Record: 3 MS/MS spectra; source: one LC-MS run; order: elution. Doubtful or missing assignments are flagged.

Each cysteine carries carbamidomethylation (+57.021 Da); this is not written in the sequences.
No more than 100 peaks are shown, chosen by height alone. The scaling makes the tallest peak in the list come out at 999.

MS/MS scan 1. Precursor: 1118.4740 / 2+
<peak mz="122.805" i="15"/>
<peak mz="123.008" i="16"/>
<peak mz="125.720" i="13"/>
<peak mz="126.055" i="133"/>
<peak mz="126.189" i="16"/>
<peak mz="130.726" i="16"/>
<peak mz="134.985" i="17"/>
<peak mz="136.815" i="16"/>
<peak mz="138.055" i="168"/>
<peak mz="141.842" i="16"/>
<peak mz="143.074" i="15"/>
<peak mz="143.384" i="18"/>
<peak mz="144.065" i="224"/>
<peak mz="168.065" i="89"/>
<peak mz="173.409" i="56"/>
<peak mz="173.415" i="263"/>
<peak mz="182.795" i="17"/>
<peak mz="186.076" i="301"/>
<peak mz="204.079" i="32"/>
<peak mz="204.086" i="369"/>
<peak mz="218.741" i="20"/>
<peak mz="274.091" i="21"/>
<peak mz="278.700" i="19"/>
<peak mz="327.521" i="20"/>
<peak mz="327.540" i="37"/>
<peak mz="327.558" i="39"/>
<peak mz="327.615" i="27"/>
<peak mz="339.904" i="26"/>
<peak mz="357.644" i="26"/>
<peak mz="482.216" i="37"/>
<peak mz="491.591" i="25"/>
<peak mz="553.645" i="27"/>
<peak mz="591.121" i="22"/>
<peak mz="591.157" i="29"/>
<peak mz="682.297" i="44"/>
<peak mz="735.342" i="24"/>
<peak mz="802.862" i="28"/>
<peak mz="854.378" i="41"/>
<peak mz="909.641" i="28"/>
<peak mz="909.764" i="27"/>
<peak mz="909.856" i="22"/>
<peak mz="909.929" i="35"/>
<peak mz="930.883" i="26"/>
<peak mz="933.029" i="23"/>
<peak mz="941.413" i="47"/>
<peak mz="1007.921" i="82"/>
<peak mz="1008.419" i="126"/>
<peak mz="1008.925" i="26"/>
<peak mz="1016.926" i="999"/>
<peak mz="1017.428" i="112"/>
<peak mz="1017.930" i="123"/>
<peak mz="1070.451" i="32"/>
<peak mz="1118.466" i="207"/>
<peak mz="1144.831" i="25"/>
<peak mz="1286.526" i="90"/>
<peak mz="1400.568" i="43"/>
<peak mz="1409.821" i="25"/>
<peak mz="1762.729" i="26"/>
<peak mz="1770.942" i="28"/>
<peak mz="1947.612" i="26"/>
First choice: ATGTSSGANSEESTAAEFCR and O-linked sugar of composition HexNAc1 (+203.079 Da), position not fixed by the fragments (confidence 90%)
Ion assignments: 482.22 y3, 682.30 y5, 854.38 y7, 941.41 y8, 1070.45 y9, 1286.53 y11, 1400.57 y12, 930.88 y18 2+, 138.06 HexNAc fragment oxonium, 144.07 HexNAc fragment oxonium, 168.07 HexNAc-2H2O oxonium, 186.08 HexNAc-H2O oxonium, 204.09 HexNAc oxonium, 1016.93 Y0 2+, 1118.47 precursor 2+, 1017.43 Y0 2+ isotope, 1017.93 Y0 2+ 2nd isotope

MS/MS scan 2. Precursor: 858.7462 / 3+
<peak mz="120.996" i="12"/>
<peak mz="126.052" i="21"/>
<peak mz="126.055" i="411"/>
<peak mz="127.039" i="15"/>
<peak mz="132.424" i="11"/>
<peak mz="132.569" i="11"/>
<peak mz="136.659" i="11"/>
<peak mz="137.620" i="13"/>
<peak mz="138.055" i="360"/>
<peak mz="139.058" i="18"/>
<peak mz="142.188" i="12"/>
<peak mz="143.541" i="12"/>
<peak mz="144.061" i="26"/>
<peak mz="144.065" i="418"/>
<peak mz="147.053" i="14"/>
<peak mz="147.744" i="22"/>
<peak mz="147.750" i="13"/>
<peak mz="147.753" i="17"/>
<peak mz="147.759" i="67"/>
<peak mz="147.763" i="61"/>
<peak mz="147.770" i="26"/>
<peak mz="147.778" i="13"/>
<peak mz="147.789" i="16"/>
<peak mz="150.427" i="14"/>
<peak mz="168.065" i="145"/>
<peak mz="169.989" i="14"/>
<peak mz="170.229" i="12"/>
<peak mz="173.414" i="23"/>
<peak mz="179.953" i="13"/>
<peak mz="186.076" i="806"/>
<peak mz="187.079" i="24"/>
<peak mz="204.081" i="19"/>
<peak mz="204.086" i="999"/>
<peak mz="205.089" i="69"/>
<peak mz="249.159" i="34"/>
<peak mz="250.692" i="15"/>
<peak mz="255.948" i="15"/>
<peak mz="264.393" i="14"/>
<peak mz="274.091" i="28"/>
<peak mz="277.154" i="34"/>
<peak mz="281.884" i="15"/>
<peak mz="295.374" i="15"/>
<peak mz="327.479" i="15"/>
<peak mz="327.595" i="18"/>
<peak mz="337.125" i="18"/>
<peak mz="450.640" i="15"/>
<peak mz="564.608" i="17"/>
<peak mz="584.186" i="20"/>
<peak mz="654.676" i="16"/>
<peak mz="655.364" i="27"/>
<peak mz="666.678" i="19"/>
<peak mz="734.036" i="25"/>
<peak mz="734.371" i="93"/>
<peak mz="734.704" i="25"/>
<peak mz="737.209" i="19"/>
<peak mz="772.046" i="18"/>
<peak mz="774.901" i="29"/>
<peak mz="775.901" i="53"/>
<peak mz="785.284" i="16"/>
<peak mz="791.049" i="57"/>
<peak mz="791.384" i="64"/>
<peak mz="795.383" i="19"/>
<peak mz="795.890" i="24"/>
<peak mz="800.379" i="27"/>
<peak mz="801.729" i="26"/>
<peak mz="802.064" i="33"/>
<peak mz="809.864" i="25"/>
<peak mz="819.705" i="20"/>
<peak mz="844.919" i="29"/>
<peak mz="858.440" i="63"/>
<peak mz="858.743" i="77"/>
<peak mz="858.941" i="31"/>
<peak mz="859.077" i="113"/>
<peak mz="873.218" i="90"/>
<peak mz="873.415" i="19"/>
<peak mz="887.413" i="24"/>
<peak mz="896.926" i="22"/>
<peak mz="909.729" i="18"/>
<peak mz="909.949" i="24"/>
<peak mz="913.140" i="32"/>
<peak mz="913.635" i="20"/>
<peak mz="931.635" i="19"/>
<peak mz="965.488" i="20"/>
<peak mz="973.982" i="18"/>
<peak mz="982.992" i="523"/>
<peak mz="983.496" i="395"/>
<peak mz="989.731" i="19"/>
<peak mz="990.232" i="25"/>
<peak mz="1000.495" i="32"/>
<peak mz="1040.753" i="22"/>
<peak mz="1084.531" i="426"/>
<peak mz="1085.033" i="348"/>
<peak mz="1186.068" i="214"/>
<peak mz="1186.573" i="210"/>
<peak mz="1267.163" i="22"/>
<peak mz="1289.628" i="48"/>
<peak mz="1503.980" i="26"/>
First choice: unknown

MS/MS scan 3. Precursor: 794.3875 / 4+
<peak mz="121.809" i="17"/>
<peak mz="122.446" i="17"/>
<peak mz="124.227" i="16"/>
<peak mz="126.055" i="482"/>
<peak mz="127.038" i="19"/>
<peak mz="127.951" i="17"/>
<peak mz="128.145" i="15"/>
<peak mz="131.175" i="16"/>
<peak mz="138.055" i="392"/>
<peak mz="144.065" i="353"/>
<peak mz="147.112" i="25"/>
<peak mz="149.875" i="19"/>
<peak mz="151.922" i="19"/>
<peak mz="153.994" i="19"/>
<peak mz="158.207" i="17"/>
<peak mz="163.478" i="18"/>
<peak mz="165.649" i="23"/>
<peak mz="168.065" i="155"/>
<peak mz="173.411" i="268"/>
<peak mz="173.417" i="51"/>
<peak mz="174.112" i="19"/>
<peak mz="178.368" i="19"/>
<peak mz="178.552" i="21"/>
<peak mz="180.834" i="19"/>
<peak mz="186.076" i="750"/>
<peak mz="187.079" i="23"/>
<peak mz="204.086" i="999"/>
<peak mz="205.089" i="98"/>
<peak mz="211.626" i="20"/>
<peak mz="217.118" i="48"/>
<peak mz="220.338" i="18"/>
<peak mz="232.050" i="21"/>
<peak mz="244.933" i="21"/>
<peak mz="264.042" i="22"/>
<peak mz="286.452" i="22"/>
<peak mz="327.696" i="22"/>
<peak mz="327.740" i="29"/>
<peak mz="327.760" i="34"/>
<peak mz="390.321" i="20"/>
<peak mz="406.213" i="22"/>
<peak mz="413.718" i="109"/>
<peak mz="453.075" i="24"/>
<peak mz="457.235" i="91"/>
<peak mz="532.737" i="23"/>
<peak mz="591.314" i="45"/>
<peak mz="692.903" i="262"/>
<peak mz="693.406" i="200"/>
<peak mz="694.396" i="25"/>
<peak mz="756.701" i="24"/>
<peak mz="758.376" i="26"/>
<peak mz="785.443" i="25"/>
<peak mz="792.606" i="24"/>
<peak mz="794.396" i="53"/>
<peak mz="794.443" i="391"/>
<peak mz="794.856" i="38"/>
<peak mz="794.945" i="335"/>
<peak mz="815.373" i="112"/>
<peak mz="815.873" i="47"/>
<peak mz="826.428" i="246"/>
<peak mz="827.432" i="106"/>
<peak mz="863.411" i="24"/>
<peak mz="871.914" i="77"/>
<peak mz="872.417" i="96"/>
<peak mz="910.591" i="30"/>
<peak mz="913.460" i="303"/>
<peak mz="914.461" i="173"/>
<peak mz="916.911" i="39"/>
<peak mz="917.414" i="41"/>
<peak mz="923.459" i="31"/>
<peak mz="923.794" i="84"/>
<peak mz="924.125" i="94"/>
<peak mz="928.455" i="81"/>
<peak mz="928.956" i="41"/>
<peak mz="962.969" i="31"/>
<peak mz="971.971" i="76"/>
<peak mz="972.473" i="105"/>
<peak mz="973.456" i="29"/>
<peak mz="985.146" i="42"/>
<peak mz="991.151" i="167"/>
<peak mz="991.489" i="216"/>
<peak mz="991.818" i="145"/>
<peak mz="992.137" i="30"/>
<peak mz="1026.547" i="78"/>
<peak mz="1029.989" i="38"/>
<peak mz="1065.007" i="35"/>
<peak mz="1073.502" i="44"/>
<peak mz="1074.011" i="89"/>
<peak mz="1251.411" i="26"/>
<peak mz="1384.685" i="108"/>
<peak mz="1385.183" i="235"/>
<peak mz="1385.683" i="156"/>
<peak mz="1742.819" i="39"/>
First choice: not identified

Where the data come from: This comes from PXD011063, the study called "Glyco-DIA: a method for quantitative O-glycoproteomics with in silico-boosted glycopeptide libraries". Species sampled: Homo sapiens. Method development for quantitative O-glycoproteomics using data-independent acquisition with a spectral library of core1 O-glycopeptides built from cell lines and human serum. Serum digested with trypsin after RapiGest, reduction and alkylation; C18 cleanup; neuraminidase desialylation; Jacalin lectin weak affinity chromatography for T/Tn glycopeptides; high-pH fractionation; Orbitrap Fusion HCD DDA. Conditions of this sample: material: cells; extract: tryptic digest, VVA lectin enrichment (Tn glycopeptides). The proteins were cleaved with trypsin. Fragmentation was carried out by HCD, with Orbitrap Fusion as the instrument.